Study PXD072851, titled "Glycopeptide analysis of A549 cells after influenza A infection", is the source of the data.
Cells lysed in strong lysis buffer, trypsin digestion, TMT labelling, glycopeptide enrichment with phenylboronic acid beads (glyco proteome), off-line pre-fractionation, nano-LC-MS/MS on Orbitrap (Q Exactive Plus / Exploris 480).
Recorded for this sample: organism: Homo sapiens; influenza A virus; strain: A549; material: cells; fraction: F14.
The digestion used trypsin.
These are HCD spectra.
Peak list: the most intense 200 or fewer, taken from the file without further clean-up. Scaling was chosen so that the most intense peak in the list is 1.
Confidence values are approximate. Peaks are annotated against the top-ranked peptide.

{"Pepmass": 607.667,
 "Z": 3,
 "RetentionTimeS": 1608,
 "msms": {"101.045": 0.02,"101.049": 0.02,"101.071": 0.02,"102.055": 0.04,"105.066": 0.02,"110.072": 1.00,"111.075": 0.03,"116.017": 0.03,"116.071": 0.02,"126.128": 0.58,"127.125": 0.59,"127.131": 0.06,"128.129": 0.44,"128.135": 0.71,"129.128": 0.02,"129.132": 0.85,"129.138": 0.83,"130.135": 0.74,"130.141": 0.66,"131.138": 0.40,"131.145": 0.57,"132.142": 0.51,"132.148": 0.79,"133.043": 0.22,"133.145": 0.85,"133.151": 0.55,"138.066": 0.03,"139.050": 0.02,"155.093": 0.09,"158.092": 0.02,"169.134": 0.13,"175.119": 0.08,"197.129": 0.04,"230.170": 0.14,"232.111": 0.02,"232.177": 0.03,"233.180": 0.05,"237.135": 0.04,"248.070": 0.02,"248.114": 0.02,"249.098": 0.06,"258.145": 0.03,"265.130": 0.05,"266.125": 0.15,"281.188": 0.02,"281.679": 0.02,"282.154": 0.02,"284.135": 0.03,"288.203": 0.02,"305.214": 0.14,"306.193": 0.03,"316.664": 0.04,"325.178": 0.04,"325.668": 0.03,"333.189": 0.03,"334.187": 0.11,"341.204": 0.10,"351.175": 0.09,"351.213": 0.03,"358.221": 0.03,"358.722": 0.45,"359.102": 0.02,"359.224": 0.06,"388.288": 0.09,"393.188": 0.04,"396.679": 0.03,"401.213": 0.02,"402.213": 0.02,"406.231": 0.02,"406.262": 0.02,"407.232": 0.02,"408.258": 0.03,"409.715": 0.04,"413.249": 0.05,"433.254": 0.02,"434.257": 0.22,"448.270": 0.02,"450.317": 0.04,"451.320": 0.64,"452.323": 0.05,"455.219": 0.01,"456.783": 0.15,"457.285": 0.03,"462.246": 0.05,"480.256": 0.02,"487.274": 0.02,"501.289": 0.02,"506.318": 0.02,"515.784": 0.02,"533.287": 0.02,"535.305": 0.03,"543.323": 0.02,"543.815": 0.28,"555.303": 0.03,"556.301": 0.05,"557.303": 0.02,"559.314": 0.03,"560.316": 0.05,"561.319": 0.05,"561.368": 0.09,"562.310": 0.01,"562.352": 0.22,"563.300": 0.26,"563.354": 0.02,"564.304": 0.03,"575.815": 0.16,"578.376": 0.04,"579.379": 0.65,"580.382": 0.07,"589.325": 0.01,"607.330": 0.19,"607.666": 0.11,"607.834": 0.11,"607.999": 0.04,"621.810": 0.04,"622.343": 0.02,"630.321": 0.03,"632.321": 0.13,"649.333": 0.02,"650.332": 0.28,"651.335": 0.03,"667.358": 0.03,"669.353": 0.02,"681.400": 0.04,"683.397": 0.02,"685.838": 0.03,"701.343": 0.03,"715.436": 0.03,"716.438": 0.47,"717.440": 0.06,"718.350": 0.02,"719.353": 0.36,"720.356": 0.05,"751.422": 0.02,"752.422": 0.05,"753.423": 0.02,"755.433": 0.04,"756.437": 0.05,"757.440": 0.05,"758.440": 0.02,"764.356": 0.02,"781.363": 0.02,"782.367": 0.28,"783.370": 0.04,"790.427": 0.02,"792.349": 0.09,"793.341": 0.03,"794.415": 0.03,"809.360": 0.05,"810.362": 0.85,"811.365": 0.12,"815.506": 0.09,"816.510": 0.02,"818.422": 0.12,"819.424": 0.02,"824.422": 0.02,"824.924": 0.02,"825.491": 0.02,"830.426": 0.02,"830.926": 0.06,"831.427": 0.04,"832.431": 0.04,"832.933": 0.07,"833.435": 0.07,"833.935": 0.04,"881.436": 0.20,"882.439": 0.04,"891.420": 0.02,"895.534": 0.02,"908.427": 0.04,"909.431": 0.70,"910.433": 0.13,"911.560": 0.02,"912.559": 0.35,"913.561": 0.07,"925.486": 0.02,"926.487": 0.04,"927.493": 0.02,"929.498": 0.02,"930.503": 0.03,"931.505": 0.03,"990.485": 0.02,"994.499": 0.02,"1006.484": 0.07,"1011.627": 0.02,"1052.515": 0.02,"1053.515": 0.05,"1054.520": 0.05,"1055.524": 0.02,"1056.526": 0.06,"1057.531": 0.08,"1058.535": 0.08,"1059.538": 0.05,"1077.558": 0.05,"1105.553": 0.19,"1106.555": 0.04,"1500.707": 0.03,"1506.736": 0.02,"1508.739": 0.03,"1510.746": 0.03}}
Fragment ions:
ion	m/z
y1	451.32
y2	579.38
y3	716.44
y3^2	358.72
y4	815.51
y4^2	408.26
y5	912.56
y5^2	456.78
y6	1011.63
y6^2	506.32
b1	434.26
b2	563.30
b3	650.33
b4	810.36
b5	909.43
b6	1006.48
b7	1105.55
b8^2	621.81
b9^2	685.84
y2-H2O	561.37
y2-NH3	562.35
y2-NH3^2	281.68
y5-NH3	895.53
y5-NH3^2	448.27
b3-H2O	632.32
b4-H2O	792.35
b5-H2O	891.42
a1	406.26
a2	535.31
a3	622.34
a4	782.37
a5	881.44
a7	1077.56
precursor^3	607.67
internal-VP-CO	169.13
internal-VP	197.13
internal-VH	237.14
internal-SC[Carbamidomethyl]	248.07
internal-HQ	266.13
internal-PVH	334.19
internal-VPVH	433.25
internal-PVHQ	462.25
immonium Q	101.07
immonium E	102.06
immonium H	110.07
immonium C(cam)	133.04
cleaved tag	305.21
reporter	126.13
reporter	127.13
reporter	127.13
reporter	128.13
reporter	128.14
reporter	129.13
reporter	129.13
reporter	129.14
reporter	130.14
reporter	130.14
reporter	131.14
reporter	131.15
reporter	132.14
reporter	132.15
reporter	133.15
reporter	133.15
immonium H 13C	111.08
y3^2 13C	359.22
y1 13C	452.32
y5^2 13C	457.29
y2-NH3 13C	563.35
b2 13C	564.30
y2 13C	580.38
precursor^3 13C	608.00
b3 13C	651.34
y3 13C	717.44
a4 13C	783.37
b4 13C	811.37
y4 13C	816.51
a5 13C	882.44
b5 13C	910.43
y5 13C	913.56
b7 13C	1106.56
Call: [TMTpro]-EESC[Carbamidomethyl]VPVHQK[TMTpro], 99%
Share of listed intensity explained: 78%; Backbone bonds with an ion: 9 of 9; Protein: A-kinase anchor protein 1, mitochondrial (AKAP1, Q92667); Residues: 386-395; Taxon: Homo sapiens